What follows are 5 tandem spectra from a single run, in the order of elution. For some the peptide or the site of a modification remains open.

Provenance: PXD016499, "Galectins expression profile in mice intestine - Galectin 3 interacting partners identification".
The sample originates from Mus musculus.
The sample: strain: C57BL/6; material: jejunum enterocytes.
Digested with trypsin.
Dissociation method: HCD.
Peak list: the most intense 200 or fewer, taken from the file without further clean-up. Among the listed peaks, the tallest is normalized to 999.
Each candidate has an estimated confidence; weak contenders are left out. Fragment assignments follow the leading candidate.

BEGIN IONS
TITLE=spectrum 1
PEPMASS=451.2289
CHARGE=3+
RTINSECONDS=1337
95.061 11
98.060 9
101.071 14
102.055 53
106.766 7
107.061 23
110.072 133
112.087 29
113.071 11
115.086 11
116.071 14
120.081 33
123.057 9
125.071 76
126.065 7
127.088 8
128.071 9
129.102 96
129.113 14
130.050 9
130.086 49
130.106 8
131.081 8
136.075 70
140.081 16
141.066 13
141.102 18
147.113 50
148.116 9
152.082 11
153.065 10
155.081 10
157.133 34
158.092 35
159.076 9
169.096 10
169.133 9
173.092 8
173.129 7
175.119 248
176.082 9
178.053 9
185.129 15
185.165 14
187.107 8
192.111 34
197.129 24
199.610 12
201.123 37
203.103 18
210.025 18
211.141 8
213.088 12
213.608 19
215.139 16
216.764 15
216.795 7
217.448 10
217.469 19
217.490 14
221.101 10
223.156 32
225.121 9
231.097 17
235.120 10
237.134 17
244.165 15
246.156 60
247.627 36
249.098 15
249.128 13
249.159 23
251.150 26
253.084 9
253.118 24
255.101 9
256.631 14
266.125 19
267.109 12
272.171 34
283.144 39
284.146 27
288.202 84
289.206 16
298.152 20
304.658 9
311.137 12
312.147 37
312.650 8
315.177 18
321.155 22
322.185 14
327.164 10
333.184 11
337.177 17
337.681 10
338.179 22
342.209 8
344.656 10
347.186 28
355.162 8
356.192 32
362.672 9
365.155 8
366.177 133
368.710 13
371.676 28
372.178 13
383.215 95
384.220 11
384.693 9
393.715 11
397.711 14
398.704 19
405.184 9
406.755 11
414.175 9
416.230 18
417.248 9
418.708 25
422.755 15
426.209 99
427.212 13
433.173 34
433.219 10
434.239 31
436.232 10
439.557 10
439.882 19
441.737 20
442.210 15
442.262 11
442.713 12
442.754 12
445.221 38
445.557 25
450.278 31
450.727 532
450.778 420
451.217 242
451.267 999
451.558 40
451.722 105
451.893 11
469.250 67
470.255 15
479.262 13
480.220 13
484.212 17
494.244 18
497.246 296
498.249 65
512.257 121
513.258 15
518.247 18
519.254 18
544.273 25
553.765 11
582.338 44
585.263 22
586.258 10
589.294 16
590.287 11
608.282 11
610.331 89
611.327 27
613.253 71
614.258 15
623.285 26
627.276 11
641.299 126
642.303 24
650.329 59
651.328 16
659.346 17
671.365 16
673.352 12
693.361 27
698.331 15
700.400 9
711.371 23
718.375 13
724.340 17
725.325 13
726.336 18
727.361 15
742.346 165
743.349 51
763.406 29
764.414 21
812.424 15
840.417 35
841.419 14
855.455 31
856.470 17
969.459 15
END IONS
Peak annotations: 175.119 -> y1, 246.156 -> y2, 383.215 -> y3, 192.111 -> y3++, 512.257 -> y4, 256.631 -> y4++, 641.299 -> y5, 321.155 -> y5++, 742.346 -> y6, 371.676 -> y6++, 298.152 -> b2, 426.209 -> b3, 213.608 -> b3++, 497.246 -> b4, 249.128 -> b4++, 610.331 -> b5, 711.371 -> b6, 356.192 -> b6++, 840.417 -> b7, 969.459 -> b8, 553.765 -> b9++, 158.092 -> y1-NH3, 494.244 -> y4-H2O, 247.627 -> y4-H2O++, 623.285 -> y5-H2O, 312.147 -> y5-H2O++, 724.340 -> y6-H2O, 725.325 -> y6-NH3, 362.672 -> y6-H2O++, 141.066 -> b2-NH3++, 480.220 -> b4-NH3, 693.361 -> b6-H2O, 347.186 -> b6-H2O++, 469.250 -> a4, 582.338 -> a5, 812.424 -> a7, 445.221 -> p-H2O+++, 157.133 -> int(AL-CO), 185.129 -> int(AL), 197.129 -> int(LT-H2O), 203.103 -> int(TE-CO), 213.088 -> int(TE-H2O), 215.139 -> int(LT), 231.097 -> int(TE), 249.098 -> int(EH-H2O), 267.109 -> int(EH), 101.071 -> Imm-Q, 102.055 -> Imm-E, 110.072 -> Imm-H, 112.087 -> Imm-R-NH3, 129.113 -> Imm-R, 312.650 -> y5-H2O++ 13C, 372.178 -> y6++ 13C, 384.220 -> y3 13C, 427.212 -> b3 13C, 445.557 -> p-H2O+++ 13C, 470.255 -> a4 13C, 498.249 -> b4 13C, 513.258 -> y4 13C, 642.303 -> y5 13C, 743.349 -> y6 13C, 841.419 -> b7 13C
Proposed sequence: (+26)-RDQALTEEHAR (60%)

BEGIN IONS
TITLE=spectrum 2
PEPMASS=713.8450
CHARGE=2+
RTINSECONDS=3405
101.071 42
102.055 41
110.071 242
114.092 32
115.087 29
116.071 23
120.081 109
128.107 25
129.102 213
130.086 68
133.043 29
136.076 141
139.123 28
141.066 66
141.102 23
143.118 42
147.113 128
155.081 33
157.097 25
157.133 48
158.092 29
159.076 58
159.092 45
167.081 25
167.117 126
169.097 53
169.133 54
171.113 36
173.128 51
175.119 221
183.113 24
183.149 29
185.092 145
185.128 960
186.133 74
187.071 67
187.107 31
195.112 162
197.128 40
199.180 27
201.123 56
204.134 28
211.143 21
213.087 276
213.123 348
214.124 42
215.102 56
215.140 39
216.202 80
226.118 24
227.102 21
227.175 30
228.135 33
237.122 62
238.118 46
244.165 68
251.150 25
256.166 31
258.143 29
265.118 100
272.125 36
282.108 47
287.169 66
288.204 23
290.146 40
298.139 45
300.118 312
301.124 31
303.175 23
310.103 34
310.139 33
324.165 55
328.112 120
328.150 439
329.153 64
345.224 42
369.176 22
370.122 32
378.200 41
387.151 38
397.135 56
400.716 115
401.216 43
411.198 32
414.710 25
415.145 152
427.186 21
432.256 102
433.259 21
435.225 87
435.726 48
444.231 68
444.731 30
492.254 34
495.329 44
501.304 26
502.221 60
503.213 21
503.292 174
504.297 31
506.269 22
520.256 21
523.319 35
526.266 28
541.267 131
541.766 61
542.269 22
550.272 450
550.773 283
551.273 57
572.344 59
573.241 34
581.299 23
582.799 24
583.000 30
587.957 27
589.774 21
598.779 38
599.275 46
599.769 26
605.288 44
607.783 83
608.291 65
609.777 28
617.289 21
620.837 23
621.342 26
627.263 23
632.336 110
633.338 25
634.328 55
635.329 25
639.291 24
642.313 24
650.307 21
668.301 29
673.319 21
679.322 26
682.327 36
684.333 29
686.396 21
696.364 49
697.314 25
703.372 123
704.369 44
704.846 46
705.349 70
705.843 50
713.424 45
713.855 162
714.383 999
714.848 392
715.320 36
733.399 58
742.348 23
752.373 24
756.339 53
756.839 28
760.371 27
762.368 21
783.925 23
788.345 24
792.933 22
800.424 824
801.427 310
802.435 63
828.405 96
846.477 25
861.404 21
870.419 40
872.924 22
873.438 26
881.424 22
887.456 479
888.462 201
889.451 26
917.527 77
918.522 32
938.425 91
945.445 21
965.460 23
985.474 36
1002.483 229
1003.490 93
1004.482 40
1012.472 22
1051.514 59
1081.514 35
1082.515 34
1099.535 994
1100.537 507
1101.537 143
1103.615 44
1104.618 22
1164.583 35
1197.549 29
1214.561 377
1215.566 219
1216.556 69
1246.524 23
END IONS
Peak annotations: 175.119 -> y1, 288.204 -> y2, 345.224 -> y3, 432.256 -> y4, 503.292 -> y5, 632.336 -> y6, 703.372 -> y7, 800.424 -> y8, 400.716 -> y8++, 887.456 -> y9, 444.231 -> y9++, 1002.483 -> y10, 1099.535 -> y11, 550.272 -> y11++, 1214.561 -> y12, 607.783 -> y12++, 213.123 -> b2, 328.150 -> b3, 627.263 -> b6, 158.092 -> y1-NH3, 435.225 -> y9-H2O++, 541.267 -> y11-H2O++, 598.779 -> y12-H2O++, 599.275 -> y12-NH3++, 195.112 -> b2-H2O, 310.139 -> b3-H2O, 185.128 -> a2, 141.066 -> int(AS-H2O), 141.102 -> int(PA-CO), 143.118 -> int(GL-CO), 157.097 -> int(SP-CO), 159.076 -> int(AS), 167.081 -> int(SP-H2O), 169.097 -> int(PA), 171.113 -> int(GL), 185.092 -> int(SP), 187.107 -> int(VD-CO), 213.087 -> int(DP), 215.102 -> int(VD), 258.143 -> int(SGL), 272.125 -> int(AEA), 282.108 -> int(PDS-H2O), 298.139 -> int(PAE), 300.118 -> int(PDS), 328.112 -> int(DPD), 369.176 -> int(PAEA), 415.145 -> int(DPDS), 102.055 -> Imm-E, 186.133 -> a2 13C, 214.124 -> b2 13C, 301.124 -> int(PDS) 13C, 329.153 -> b3 13C, 401.216 -> y8++ 13C, 433.259 -> y4 13C, 435.726 -> y9-H2O++ 13C, 444.731 -> y9++ 13C, 504.297 -> y5 13C, 541.766 -> y11-H2O++ 13C, 542.269 -> y11-H2O++ 13C2, 550.773 -> y11++ 13C, 551.273 -> y11++ 13C2, 633.338 -> y6 13C, 704.369 -> y7 13C, 801.427 -> y8 13C, 802.435 -> y8 13C2, 888.462 -> y9 13C, 1003.490 -> y10 13C, 1100.537 -> y11 13C, 1101.537 -> y11 13C2, 1215.566 -> y12 13C
Proposed sequence: (ac)-AVDPDSPAEASGLR (65%)

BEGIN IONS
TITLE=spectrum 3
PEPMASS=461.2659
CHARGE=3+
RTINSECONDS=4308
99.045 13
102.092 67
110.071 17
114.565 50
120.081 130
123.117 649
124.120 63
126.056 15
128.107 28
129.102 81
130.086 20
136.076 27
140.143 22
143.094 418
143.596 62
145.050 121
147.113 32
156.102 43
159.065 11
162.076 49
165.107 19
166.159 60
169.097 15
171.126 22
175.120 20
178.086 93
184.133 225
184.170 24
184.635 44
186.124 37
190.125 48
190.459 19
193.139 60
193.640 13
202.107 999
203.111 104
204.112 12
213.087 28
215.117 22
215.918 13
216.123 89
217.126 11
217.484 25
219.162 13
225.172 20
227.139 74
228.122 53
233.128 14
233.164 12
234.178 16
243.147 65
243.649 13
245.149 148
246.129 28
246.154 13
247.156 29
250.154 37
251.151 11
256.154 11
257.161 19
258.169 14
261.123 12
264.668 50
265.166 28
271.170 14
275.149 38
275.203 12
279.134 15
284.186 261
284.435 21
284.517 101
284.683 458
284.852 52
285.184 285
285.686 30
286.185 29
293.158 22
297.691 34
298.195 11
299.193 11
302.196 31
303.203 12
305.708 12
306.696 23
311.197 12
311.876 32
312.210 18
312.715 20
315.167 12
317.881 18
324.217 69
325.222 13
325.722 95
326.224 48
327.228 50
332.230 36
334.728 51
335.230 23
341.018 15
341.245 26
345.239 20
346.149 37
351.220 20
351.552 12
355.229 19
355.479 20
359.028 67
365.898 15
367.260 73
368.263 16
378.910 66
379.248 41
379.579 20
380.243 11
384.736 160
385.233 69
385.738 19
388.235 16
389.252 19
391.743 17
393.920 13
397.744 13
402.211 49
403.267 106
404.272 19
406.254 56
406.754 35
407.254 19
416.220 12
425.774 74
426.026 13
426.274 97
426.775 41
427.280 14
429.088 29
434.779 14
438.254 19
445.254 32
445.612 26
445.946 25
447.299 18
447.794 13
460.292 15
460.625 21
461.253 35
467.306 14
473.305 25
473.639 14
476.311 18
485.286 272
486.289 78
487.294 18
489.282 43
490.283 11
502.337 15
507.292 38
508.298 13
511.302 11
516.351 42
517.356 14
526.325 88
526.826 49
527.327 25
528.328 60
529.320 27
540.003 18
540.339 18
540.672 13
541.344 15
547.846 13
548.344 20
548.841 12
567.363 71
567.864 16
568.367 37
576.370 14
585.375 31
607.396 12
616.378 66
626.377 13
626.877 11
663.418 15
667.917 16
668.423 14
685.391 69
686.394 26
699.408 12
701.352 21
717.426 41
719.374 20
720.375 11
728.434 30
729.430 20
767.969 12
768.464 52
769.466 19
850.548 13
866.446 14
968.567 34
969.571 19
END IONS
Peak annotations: 147.113 -> y1, 332.230 -> y3, 403.267 -> y4, 516.351 -> y5, 663.418 -> y6, 438.254 -> y8++, 156.102 -> b1, 293.158 -> b2, 507.292 -> b4, 719.374 -> b6, 866.446 -> b7, 129.102 -> y1-H2O, 130.086 -> y1-NH3, 275.149 -> b2-H2O, 388.235 -> b3-H2O, 489.282 -> b4-H2O, 128.107 -> a1, 265.166 -> a2, 110.071 -> Imm-H, 120.081 -> Imm-F, 404.272 -> y4 13C, 490.283 -> b4-H2O 13C, 508.298 -> b4 13C, 517.356 -> y5 13C, 720.375 -> b6 13C
Proposed sequence: (ac)-IHLTPDFLAGKK (40%)

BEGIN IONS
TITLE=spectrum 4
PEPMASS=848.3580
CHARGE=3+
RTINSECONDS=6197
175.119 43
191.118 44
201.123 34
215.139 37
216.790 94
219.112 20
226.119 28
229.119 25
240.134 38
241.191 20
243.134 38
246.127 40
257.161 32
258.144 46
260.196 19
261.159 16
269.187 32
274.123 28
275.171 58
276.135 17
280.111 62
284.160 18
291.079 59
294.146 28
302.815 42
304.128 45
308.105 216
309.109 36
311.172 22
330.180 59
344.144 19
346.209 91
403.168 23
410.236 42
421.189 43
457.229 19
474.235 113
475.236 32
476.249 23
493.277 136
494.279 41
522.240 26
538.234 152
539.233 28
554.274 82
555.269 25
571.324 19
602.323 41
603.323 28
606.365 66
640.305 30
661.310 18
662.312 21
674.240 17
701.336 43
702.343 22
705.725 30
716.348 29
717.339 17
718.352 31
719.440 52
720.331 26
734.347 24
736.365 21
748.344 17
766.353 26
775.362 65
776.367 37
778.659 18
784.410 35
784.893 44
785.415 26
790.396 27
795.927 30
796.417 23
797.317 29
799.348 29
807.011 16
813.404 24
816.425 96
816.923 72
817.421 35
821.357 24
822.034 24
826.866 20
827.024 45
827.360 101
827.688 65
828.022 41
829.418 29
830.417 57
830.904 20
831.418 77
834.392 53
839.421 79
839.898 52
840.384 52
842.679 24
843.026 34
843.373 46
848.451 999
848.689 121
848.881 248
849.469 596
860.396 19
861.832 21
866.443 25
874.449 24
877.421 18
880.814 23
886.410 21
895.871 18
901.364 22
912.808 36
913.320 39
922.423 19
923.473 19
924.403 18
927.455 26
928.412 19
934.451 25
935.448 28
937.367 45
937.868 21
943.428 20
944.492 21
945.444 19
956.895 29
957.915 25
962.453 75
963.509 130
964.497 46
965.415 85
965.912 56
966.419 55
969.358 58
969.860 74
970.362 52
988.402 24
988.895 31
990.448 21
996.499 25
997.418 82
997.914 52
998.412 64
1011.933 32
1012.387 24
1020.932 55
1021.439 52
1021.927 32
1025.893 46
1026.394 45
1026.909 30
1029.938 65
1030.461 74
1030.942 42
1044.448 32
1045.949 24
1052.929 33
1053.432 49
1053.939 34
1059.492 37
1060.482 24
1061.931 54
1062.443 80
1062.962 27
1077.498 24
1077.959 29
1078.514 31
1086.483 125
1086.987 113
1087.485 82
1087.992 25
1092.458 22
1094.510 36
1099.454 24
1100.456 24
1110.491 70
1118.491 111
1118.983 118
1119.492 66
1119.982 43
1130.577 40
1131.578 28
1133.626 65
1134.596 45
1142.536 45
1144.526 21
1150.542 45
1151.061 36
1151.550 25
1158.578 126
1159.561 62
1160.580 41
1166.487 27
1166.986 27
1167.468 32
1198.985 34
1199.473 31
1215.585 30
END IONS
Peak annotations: 275.171 -> y2, 346.209 -> y3, 493.277 -> y4, 606.365 -> y5, 719.440 -> y6, 963.509 -> y8, 1133.626 -> y10, 766.353 -> y14++, 997.418 -> y18++, 1061.931 -> y19++, 1118.491 -> y20++, 308.105 -> b2, 421.189 -> b3, 1012.387 -> b8, 257.161 -> y2-H2O, 258.144 -> y2-NH3, 476.249 -> y4-NH3, 965.415 -> y18-CH4SO++, 988.402 -> y18-H2O++, 1029.938 -> y19-CH4SO++, 1052.929 -> y19-H2O++, 1053.432 -> y19-NH3++, 1086.483 -> y20-CH4SO++, 280.111 -> a2, 827.024 -> p-CH4SO+++, 842.679 -> p-NH3+++, 309.109 -> b2 13C, 494.279 -> y4 13C, 827.360 -> p-CH4SO+++ 13C, 827.688 -> p-CH4SO+++ 13C2, 828.022 -> p-CH4SO+++ 13C3, 965.912 -> y18-CH4SO++ 13C, 966.419 -> y18-CH4SO++ 13C2, 988.895 -> y18-H2O++ 13C, 997.914 -> y18++ 13C, 998.412 -> y18++ 13C2, 1053.939 -> y19-NH3++ 13C, 1086.987 -> y20-CH4SO++ 13C, 1087.485 -> y20-CH4SO++ 13C2, 1087.992 -> y20-CH4SO++ 13C3
Proposed sequence: FC(cam)LEGM(ox)EESGSEGLDELIFAQK, carrying a calcium ion in place of two protons (+37.947 Da) at an undetermined site (90%)

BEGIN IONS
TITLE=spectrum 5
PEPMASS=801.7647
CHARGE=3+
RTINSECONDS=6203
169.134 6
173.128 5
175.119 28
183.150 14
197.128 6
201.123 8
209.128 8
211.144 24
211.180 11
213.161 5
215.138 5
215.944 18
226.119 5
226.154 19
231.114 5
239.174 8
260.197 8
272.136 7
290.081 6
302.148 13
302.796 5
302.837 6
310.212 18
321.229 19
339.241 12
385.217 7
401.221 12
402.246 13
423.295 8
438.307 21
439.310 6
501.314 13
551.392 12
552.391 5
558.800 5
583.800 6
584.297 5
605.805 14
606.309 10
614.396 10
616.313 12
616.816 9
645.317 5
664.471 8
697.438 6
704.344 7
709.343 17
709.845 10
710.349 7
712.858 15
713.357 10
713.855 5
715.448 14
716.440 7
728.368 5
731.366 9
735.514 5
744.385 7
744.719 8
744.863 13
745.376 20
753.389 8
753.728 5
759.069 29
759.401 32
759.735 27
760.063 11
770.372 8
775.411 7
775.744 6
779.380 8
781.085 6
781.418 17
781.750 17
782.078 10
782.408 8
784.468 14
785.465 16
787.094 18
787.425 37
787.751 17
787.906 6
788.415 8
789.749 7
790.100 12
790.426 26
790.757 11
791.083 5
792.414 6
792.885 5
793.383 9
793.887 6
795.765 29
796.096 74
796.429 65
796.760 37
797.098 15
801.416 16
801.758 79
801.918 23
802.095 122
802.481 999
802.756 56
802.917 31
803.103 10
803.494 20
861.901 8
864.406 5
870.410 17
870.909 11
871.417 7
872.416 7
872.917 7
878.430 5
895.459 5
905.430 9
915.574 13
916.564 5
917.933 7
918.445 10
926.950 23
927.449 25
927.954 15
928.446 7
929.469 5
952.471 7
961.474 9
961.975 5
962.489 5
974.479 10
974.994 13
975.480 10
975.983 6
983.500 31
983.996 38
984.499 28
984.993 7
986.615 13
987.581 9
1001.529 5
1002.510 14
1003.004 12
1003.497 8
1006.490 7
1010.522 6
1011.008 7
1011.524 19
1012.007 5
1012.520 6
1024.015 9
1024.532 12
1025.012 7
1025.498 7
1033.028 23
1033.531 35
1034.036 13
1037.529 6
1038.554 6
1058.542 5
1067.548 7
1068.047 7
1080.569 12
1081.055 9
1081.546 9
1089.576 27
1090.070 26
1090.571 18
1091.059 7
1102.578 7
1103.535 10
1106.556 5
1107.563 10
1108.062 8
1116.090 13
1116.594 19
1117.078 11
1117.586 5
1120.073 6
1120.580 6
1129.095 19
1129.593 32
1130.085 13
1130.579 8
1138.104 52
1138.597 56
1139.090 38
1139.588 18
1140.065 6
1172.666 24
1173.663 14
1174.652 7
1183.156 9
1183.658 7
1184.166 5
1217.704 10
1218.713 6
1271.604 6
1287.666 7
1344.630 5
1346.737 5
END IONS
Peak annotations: 175.119 -> y1, 402.246 -> y3, 501.314 -> y4, 614.396 -> y5, 715.448 -> y6, 915.574 -> y8, 986.615 -> y9, 1172.666 -> y11, 1287.666 -> y12, 770.372 -> y14++, 870.410 -> y16++, 926.950 -> y17++, 983.500 -> y18++, 1033.028 -> y19++, 1089.576 -> y20++, 1138.104 -> y21++, 759.069 -> y21+++, 226.154 -> b2, 339.241 -> b3, 438.307 -> b4, 551.392 -> b5, 664.471 -> b6, 735.514 -> b7, 558.800 -> b10++, 616.313 -> b11++, 709.343 -> b13++, 744.863 -> b14++, 895.459 -> b17++, 1001.529 -> b19++, 272.136 -> y2-NH3, 385.217 -> y3-NH3, 697.438 -> y6-H2O, 784.468 -> y7-H2O, 785.465 -> y7-NH3, 861.901 -> y16-NH3++, 917.933 -> y17-H2O++, 918.445 -> y17-NH3++, 974.479 -> y18-H2O++, 974.994 -> y18-NH3++, 1024.015 -> y19-H2O++, 1024.532 -> y19-NH3++, 1080.569 -> y20-H2O++, 1081.055 -> y20-NH3++, 1129.095 -> y21-H2O++, 1129.593 -> y21-NH3++, 209.128 -> b2-NH3, 321.229 -> b3-H2O, 211.144 -> b4-NH3++, 1271.604 -> b12-NH3, 792.414 -> b15-H2O++, 792.885 -> b15-NH3++, 1106.556 -> b21-NH3++, 795.765 -> p-H2O+++, 796.096 -> p-NH3+++, 173.128 -> int(LS-CO), 197.128 -> int(TL-H2O), 201.123 -> int(LS), 213.161 -> int(LV), 215.138 -> int(TL), 310.212 -> int(PLV), 423.295 -> int(PLVI), 439.310 -> b4 13C, 552.391 -> b5 13C, 616.816 -> b11++ 13C, 709.845 -> b13++ 13C, 710.349 -> b13++ 13C2, 759.401 -> y21+++ 13C, 759.735 -> y21+++ 13C2, 760.063 -> y21+++ 13C3, 793.383 -> b15-NH3++ 13C, 793.887 -> b15-NH3++ 13C2, 796.429 -> p-NH3+++ 13C, 796.760 -> p-NH3+++ 13C2, 797.098 -> p-NH3+++ 13C3, 870.909 -> y16++ 13C, 871.417 -> y16++ 13C2, 927.449 -> y17++ 13C, 927.954 -> y17++ 13C2, 983.996 -> y18++ 13C, 984.499 -> y18++ 13C2, 984.993 -> y18++ 13C3, 1033.531 -> y19++ 13C, 1034.036 -> y19++ 13C2, 1090.070 -> y20++ 13C, 1090.571 -> y20++ 13C2, 1130.085 -> y21-NH3++ 13C, 1130.579 -> y21-NH3++ 13C2, 1138.597 -> y21++ 13C, 1139.090 -> y21++ 13C2, 1139.588 -> y21++ 13C3, 1173.663 -> y11 13C
Proposed sequence: KPLVIIAEDVDGEALSTLVLNR + a calcium ion in place of two protons (+37.947 Da) (site open) (90%)